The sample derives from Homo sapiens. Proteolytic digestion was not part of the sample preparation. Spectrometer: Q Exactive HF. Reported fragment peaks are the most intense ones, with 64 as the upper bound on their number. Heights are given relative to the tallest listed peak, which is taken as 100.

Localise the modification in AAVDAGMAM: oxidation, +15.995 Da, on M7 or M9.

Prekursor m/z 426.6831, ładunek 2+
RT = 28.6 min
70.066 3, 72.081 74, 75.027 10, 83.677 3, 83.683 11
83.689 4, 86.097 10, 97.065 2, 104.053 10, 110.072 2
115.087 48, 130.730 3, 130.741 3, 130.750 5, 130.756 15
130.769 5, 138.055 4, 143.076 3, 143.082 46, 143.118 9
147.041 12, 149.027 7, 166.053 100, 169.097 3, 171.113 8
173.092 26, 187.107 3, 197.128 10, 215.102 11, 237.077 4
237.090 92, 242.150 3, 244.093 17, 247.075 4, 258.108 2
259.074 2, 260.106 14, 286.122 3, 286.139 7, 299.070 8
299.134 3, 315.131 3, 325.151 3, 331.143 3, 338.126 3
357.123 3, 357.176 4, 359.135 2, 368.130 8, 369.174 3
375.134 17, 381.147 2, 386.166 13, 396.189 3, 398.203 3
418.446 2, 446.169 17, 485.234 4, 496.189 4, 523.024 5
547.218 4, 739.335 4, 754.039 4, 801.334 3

y1 at 166.053 and y2 at 237.090: consistent with M9, not with M7. The position is M9, as in AAVDAGMAM(+15.99).

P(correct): 99%
Annotated peaks:
72.081  imm. V
104.053  imm. M
115.087  a2
143.082  b2
143.118  internal AV-28
166.053  y1
171.113  internal AV
173.092  y2-64
187.107  internal VD-28
215.102  internal VD
237.090  y2
242.150  b3
244.093  internal DAG
260.106  internal AGM
286.139  internal AVD
331.143  internal AGMA
357.176  b4
368.130  y3
375.134  internal DAGM
485.234  b6
496.189  y5
547.218  y6-64